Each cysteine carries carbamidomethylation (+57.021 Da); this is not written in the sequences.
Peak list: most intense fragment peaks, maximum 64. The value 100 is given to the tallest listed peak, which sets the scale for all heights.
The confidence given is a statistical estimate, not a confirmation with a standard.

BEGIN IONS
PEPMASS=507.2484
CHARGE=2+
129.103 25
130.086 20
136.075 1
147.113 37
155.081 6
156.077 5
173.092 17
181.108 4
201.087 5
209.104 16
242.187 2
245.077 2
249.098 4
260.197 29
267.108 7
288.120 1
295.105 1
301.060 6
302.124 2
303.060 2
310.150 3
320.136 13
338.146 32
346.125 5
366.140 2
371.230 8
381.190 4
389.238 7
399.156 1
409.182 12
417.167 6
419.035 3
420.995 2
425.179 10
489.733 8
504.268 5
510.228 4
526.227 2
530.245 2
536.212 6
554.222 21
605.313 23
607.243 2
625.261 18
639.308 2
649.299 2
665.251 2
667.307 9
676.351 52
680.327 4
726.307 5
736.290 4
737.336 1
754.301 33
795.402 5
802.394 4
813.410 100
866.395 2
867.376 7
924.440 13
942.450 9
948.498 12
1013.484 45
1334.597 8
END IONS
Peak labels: [(147.113, "y1"), (260.197, "y2"), (389.238, "y3"), (504.268, "y4"), (605.313, "y5"), (676.351, "y6"), (813.410, "y7"), (942.450, "y8"), (201.087, "b2"), (338.146, "b3"), (409.182, "b4"), (510.228, "b5"), (625.261, "b6"), (754.301, "b7"), (867.376, "b8"), (129.103, "y1-H2O"), (130.086, "y1-NH3"), (242.187, "y2-H2O"), (371.230, "y3-H2O"), (795.402, "y7-H2O"), (924.440, "y8-H2O"), (320.136, "b3-H2O"), (607.243, "b6-H2O"), (736.290, "b7-H2O"), (173.092, "a2"), (310.150, "a3"), (381.190, "a4"), (726.307, "a7"), (1013.484, "parent"), (181.108, "internal-HA-CO"), (209.104, "internal-HA"), (245.077, "internal-DE"), (249.098, "internal-EH-H2O"), (267.108, "internal-EH"), (288.120, "internal-ATD"), (346.125, "internal-TDE"), (425.179, "internal-HATD")]
Sequence: AEHATDELK
ID confidence: very high
Monoisotopic mass: 1012.4825 Da | Bonds covered: 8 of 8 | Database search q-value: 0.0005 | Protein's organism: Trichoplusia ni | Neutral mass: 1012.482 Da

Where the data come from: Organisms in this study: Spodoptera frugiperda and Trichoplusia ni. The sample: strain: High Five; material: cells; extract: tryptic peptides, high pH reversed-phase prefractionated; method: MaxQuant Andromeda peak list, HCD FTMS. enzyme=trypsin. Peaks come from MaxQuant's processed lists, in which most multiply charged fragments are given as 1+.